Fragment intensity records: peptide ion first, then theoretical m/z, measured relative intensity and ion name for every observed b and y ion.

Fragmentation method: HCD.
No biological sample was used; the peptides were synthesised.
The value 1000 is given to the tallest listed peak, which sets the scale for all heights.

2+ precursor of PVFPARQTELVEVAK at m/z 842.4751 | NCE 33
peak 147.113 I=434 = y1
peak 197.128 I=647 = b2
peak 218.150 I=734 = y2
peak 317.218 I=340 = y3
peak 344.197 I=238 = b3
peak 446.261 I=227 = y4
peak 513.772 I=511 = b9++
peak 545.329 I=69 = y5
peak 570.314 I=877 = b10++
peak 619.848 I=413 = b11++
peak 658.413 I=69 = y6
peak 668.388 I=67 = b6
peak 670.880 I=118 = y12++
peak 684.370 I=801 = b12++
peak 733.904 I=89 = b13++
peak 744.414 I=224 = y13++
peak 796.446 I=84 = b7
peak 897.494 I=86 = b8
peak 1026.537 I=300 = b9
peak 1139.621 I=443 = b10
peak 1238.689 I=403 = b11
peak 1340.753 I=248 = y12
peak 1367.732 I=1000 = b12
peak 1466.800 I=325 = b13
peak 1487.822 I=85 = y13
peak 1537.837 I=245 = b14

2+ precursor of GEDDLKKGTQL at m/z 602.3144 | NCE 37
peak 132.102 I=93 = y1
peak 187.071 I=1000 = b2
peak 260.160 I=77 = y2
peak 302.098 I=226 = b3
peak 394.255 I=71 = y7++
peak 417.125 I=286 = b4
peak 451.769 I=77 = y8++
peak 509.282 I=218 = y9++
peak 530.209 I=64 = b5
peak 536.767 I=101 = b10++
peak 546.325 I=414 = y5
peak 674.420 I=508 = y6
peak 786.399 I=54 = b7
peak 787.504 I=205 = y7
peak 843.421 I=89 = b8
peak 902.531 I=90 = y8
peak 944.468 I=83 = b9
peak 1017.557 I=203 = y9

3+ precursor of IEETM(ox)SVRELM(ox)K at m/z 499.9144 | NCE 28
peak 147.113 I=36 = y1
peak 243.134 I=239 = b2
peak 294.148 I=33 = y2
peak 372.177 I=44 = b3
peak 407.232 I=13 = y3
peak 439.742 I=8 = y7++
peak 513.260 I=37 = y8++
peak 546.255 I=7 = b9++
peak 563.783 I=153 = y9++
peak 628.305 I=867 = y10++
peak 676.315 I=28 = b11++
peak 692.826 I=1000 = y11++
peak 878.476 I=22 = y7
peak 962.461 I=21 = b8
peak 1025.512 I=9 = y8
peak 1091.504 I=21 = b9

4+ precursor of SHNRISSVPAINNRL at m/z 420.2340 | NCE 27
peak 132.102 I=435 = y1
peak 225.098 I=28 = b2
peak 258.648 I=16 = y4++
peak 288.203 I=25 = y2
peak 315.190 I=23 = y5++
peak 348.183 I=25 = b6++
peak 388.216 I=39 = b11+++
peak 391.699 I=204 = b7++
peak 399.235 I=25 = y7++
peak 402.246 I=125 = y3
peak 441.233 I=551 = b8++
peak 489.759 I=279 = b9++
peak 516.289 I=1000 = y4
peak 525.278 I=422 = b10++
peak 629.373 I=157 = y5
peak 670.394 I=18 = y12++
peak 700.410 I=46 = y6
peak 782.390 I=73 = b7
peak 881.459 I=273 = b8
peak 1049.549 I=26 = b10

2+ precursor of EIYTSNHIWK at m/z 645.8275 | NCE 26
peak 147.113 I=207 = y1
peak 243.134 I=451 = b2
peak 333.192 I=366 = y2
peak 392.709 I=11 = y6++
peak 406.197 I=84 = b3
peak 423.193 I=12 = b7++
peak 443.233 I=178 = y7++
peak 446.276 I=101 = y3
peak 507.245 I=39 = b4
peak 524.764 I=824 = y8++
peak 572.775 I=9 = b9++
peak 583.335 I=90 = y4
peak 697.378 I=125 = y5
peak 784.410 I=400 = y6
peak 845.379 I=82 = b7
peak 885.458 I=640 = y7
peak 958.463 I=139 = b8
peak 1048.521 I=1000 = y8
peak 1144.542 I=77 = b9
peak 1161.605 I=13 = y9

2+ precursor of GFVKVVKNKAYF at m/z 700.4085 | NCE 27
peak 166.086 I=70 = y1
peak 205.097 I=196 = b2
peak 304.166 I=187 = b3
peak 329.150 I=275 = y2
peak 432.261 I=105 = b4
peak 500.819 I=200 = b9++
peak 528.282 I=90 = y4
peak 531.329 I=289 = b5
peak 536.337 I=688 = b10++
peak 548.829 I=317 = y9++
peak 598.364 I=189 = y10++
peak 617.869 I=1000 = b11++
peak 630.397 I=261 = b6
peak 642.325 I=146 = y5
peak 770.420 I=201 = y6
peak 869.488 I=362 = y7
peak 968.556 I=311 = y8
peak 1000.630 I=94 = b9
peak 1071.667 I=236 = b10
peak 1096.651 I=207 = y9

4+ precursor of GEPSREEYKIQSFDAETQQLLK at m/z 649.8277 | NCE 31
peak 147.113 I=564 = y1
peak 187.071 I=670 = b2
peak 260.197 I=358 = y2
peak 284.124 I=45 = b3
peak 365.727 I=138 = y6++
peak 373.281 I=209 = y3
peak 501.340 I=283 = y4
peak 595.296 I=104 = b10++
peak 629.398 I=374 = y5
peak 656.300 I=125 = b6
peak 656.638 I=41 = b17+++
peak 659.325 I=125 = b11++
peak 702.841 I=101 = b12++
peak 730.446 I=1000 = y6
peak 776.376 I=293 = b13++
peak 785.342 I=136 = b7
peak 804.080 I=602 = y20+++
peak 833.889 I=823 = b14++
peak 859.488 I=366 = y7
peak 869.408 I=177 = b15++
peak 930.525 I=232 = y8
peak 933.929 I=183 = b16++
peak 948.406 I=226 = b8
peak 984.453 I=43 = b17++
peak 1035.523 I=61 = y17++
peak 1045.552 I=209 = y9
peak 1076.501 I=184 = b9
peak 1112.511 I=57 = b19++
peak 1189.585 I=94 = b10
peak 1279.653 I=55 = y11

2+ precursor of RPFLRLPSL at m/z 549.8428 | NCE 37
peak 132.102 I=90 = y1
peak 219.134 I=104 = y2
peak 254.161 I=69 = b2
peak 316.187 I=355 = y3
peak 335.711 I=325 = b5++
peak 392.253 I=65 = b6++
peak 401.230 I=62 = b3
peak 429.271 I=61 = y4
peak 440.779 I=45 = b7++
peak 471.792 I=97 = y8++
peak 484.295 I=180 = b8++
peak 514.314 I=185 = b4
peak 585.372 I=80 = y5
peak 698.456 I=120 = y6
peak 845.524 I=211 = y7
peak 942.577 I=1000 = y8

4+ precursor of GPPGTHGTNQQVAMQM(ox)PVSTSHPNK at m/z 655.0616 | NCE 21
peak 147.113 I=13 = y1
peak 155.081 I=268 = b2
peak 252.134 I=20 = b3
peak 358.208 I=51 = y3
peak 385.693 I=14 = y7++
peak 410.191 I=21 = b9++
peak 410.203 I=21 = b5
peak 458.216 I=16 = y12+++
peak 474.220 I=115 = b10++
peak 481.895 I=32 = y13+++
peak 483.754 I=79 = y9++
peak 495.267 I=11 = y4
peak 514.918 I=28 = y14+++
peak 538.249 I=291 = b11++
peak 547.262 I=12 = b6
peak 557.271 I=48 = y10++
peak 557.604 I=8 = y15+++
peak 582.299 I=9 = y5
peak 587.784 I=282 = b12++
peak 600.291 I=23 = y16+++
peak 621.301 I=64 = y11++
peak 623.302 I=88 = b13++
peak 638.305 I=21 = y17+++
peak 683.347 I=30 = y6
peak 686.821 I=160 = y12++
peak 688.822 I=46 = b14++
peak 705.331 I=20 = b8
peak 722.340 I=712 = y13++
peak 752.852 I=57 = b15++
peak 770.364 I=182 = y21+++
peak 770.379 I=182 = y7
peak 771.874 I=429 = y14++
peak 789.371 I=62 = y22+++
peak 819.374 I=37 = b9
peak 821.722 I=1000 = y23+++
peak 826.369 I=102 = b16++
peak 835.903 I=134 = y15++
peak 899.932 I=12 = y16++
peak 947.433 I=31 = b10
peak 966.500 I=143 = y9
peak 1075.492 I=27 = b11
peak 1113.536 I=13 = y10

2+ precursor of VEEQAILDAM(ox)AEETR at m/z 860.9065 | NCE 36
peak 175.119 I=279 = y1
peak 229.118 I=1000 = b2
peak 276.167 I=531 = y2
peak 358.161 I=380 = b3
peak 405.209 I=300 = y3
peak 412.184 I=14 = y7++
peak 486.219 I=181 = b4
peak 526.240 I=53 = y9++
peak 534.252 I=177 = y4
peak 557.257 I=424 = b5
peak 605.289 I=381 = y5
peak 670.341 I=101 = b6
peak 752.324 I=145 = y6
peak 823.361 I=553 = y7
peak 938.388 I=656 = y8
peak 1051.472 I=896 = y9
peak 1164.557 I=359 = y10
peak 1235.594 I=273 = y11
peak 1363.652 I=21 = y12

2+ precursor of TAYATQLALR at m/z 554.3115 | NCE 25
peak 173.092 I=935 = b2
peak 175.119 I=249 = y1
peak 288.203 I=142 = y2
peak 336.155 I=599 = b3
peak 351.219 I=130 = y6++
peak 359.240 I=187 = y3
peak 407.193 I=183 = b4
peak 468.269 I=672 = y8++
peak 472.324 I=201 = y4
peak 600.383 I=221 = y5
peak 701.430 I=679 = y6
peak 772.468 I=817 = y7
peak 935.531 I=1000 = y8